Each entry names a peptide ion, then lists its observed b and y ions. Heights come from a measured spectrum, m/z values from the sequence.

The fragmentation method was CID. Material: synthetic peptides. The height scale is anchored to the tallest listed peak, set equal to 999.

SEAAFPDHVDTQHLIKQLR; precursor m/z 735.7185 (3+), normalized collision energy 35
850.4656;999 y14++
923.9998;280 y15++
995.0369;190 y17++
959.5183;160 y16++
744.4257;110 y12++
718.3043;100 b7
568.8486;70 y9++
288.2030;60 y2
359.1561;60 b4
657.4406;60 y5
544.3566;40 y4
774.8575;40 b14++
801.9391;40 y13++
1069.4585;40 b10
454.2954;30 y7++
506.2245;30 b5
626.3621;30 y10++
770.5247;30 y6
217.0819;20 b2
675.8962;20 y11++
831.3995;20 b15++
1136.6898;20 y9
416.2616;10 y3
907.5836;10 y7

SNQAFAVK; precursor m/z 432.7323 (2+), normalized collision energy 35
663.3824;999 y6
535.3239;689 y5
202.0822;380 b2
317.2183;340 y3
464.2867;340 y4
718.3519;270 b7
147.1128;260 y1
401.1779;160 b4
330.1408;150 b3
332.1949;150 y6++
389.2163;150 y7++
246.1812;140 y2
548.2463;110 b5
619.2834;60 b6

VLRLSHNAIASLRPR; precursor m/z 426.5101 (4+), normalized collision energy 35
499.2987;999 y9++
410.7430;270 b7++
378.8879;240 y10+++
442.2773;240 y8++
569.3770;190 b5
353.7216;130 b6++
406.7587;130 y7++
482.3449;110 b4
535.3216;100 y14+++
567.8282;100 y10++
446.2616;90 b8++
611.3442;70 y11++
369.2609;60 b3
407.8985;60 y11+++
497.6269;60 y13+++
502.8036;60 b9++
350.2166;50 y6++
272.1717;40 y2
541.3569;30 y4
175.1190;20 y1
185.1341;20 b3++
477.9563;20 b13+++
510.3072;20 b14+++
538.3222;20 b10++
667.8862;20 y12++
699.4260;20 y6
213.1598;10 b2
388.2279;10 b11+++
706.4359;10 b6

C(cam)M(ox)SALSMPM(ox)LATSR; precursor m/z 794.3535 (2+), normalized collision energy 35
1009.4805;999 y9
434.2358;702 y4
1122.5646;594 y10
363.1987;513 y3
666.2585;459 b6
1154.4713;459 b10
922.4485;405 y8
1225.5084;405 b11
579.2265;324 b5
1280.6337;324 y12
547.3198;297 y5
640.8205;189 y12++
466.1425;162 b4
308.0733;135 b2
694.3552;135 y6
1041.3872;135 b9
1326.5560;135 b12
262.1510;108 y2
894.3518;108 b8
1193.6017;108 y11
505.2439;81 y9++
714.3382;81 y13++
395.1053;54 b3
396.2076;54 y7++
461.7279;54 y8++
597.3045;54 y11++
1413.5881;54 b13

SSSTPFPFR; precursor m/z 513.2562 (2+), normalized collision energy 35
663.3613;999 y5
363.1510;160 b4
851.3934;140 b8
332.1843;100 y5++
419.2401;100 y3
764.4090;70 y6
175.0713;60 b2
382.7081;50 y6++
607.2722;40 b6
566.3085;30 y4
460.2038;10 b5

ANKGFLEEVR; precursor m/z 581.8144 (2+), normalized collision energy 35
532.2725;999 y4
546.2958;370 y9++
489.2744;280 y8++
977.5414;150 y8
849.4465;120 y7
403.2299;80 y3
186.0873;60 b2
425.2269;60 y7++
760.3988;50 b7
445.2243;40 b8++
494.7585;40 b9++
518.2722;40 b5
645.3566;30 y5
889.4414;30 b8
316.1818;20 b6++
323.1819;20 y5++
631.3562;20 b6
371.2037;10 b4
988.5098;10 b9

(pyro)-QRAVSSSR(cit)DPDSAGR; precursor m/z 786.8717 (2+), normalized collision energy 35
602.2892;999 y6
971.4541;679 b9
390.2096;290 y4
717.3162;140 y7
1183.5338;140 b11
699.8159;20 b14++
699.3420;10 b7
874.4013;10 y8

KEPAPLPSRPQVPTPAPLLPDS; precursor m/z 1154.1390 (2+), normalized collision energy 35
995.5778;999 b19++
1101.6177;699 b21++
1025.5702;190 y20++
939.0358;160 b18++
1666.9275;140 b16
1300.7372;110 b12
1671.9065;110 y16
641.3505;80 y6
1007.5408;80 y10
1044.1042;60 b20++
1882.0433;60 y18
809.4404;40 y8
976.5574;40 b9
1090.0916;40 y21++
1498.8376;40 b14
636.3715;30 b6
833.9674;30 b16++
941.5253;30 y18++
1331.7206;30 y13
426.2347;20 b4
431.2137;20 y4
836.4568;20 y16++
882.4938;20 b17++
1201.6688;20 b11
1990.1484;20 b19
749.9225;10 b14++
820.4564;10 b8
1106.6093;10 y11

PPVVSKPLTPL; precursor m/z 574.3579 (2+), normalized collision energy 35
919.5612;999 b9
229.1547;849 y2
525.8315;450 y10++
854.5346;210 y8
608.3766;200 b6
755.4662;170 y7
460.2842;140 b9++
508.8106;140 b10++
818.5134;130 b8
393.2496;110 b4
953.6030;100 y9
330.2024;90 y3
540.3392;90 y5
294.1812;80 b3
1050.6558;60 y10
480.2816;50 b5
668.4341;40 y6
195.1128;20 b2
443.2864;20 y4
705.4294;20 b7